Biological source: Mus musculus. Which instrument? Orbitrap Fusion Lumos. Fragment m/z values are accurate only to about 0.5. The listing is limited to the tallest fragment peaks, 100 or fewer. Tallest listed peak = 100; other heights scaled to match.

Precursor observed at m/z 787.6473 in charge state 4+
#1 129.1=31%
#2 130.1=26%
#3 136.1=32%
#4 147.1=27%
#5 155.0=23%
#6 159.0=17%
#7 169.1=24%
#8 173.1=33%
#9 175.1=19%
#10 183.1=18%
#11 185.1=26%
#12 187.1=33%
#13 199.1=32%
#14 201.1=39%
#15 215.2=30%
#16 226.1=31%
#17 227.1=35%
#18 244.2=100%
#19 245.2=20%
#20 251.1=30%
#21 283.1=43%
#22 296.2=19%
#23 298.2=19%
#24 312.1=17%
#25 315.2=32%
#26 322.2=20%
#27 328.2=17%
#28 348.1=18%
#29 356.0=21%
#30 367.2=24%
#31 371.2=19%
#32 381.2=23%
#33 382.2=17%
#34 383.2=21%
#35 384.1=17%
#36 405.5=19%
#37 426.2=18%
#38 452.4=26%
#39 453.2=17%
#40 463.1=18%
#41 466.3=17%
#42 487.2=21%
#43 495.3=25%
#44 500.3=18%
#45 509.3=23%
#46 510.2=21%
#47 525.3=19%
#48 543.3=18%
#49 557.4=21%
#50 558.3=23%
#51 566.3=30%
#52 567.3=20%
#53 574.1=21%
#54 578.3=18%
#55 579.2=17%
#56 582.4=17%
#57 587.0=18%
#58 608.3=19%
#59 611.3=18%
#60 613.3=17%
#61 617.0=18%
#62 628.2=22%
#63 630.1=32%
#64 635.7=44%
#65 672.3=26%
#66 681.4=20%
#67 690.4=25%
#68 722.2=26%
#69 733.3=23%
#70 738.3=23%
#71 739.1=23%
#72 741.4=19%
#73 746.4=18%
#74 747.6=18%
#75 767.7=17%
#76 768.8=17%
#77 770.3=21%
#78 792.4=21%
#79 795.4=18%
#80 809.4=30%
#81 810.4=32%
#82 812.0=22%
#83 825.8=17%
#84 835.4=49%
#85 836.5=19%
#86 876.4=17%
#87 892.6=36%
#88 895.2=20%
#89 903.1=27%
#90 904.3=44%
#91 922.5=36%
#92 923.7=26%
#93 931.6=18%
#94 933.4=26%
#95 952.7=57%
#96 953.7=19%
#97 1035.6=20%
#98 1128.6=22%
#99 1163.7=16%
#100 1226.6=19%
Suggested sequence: LSLSLHDS(ph)PLTPGQSEEIQLLHEEVAPK [more likely than not]; or LSLS(ph)LHDSPLTPGQSEEIQLLHEEVAPK [less likely]; or LSLSLHDSPLT(ph)PGQSEEIQLLHEEVAPK [less likely]
Localization is not certain.
Taxon: Mus musculus
Identified fragments, taking the likeliest candidate:
ion	m/z
y1-18	129.1
y1	147.1
a2	173.1
b2-18	183.1
b2	201.1
y2-18	226.1
y2-17	227.1
y2	244.2
b3-18	296.2
y3-17	298.2
y3	315.2
b4-18	383.2
y5-18	525.3
y5	543.3
y10^2+	582.4
y17^3+	635.7
y6	672.3
y7-17	792.4
y7	809.4
b8-98	835.4
b8-98 iso1	836.5
y16^2+	904.3
y8	922.5
y8 iso1	923.7
b8	933.4
y17^2+	952.7
y9	1035.6
y10	1163.7
b11-18	1226.6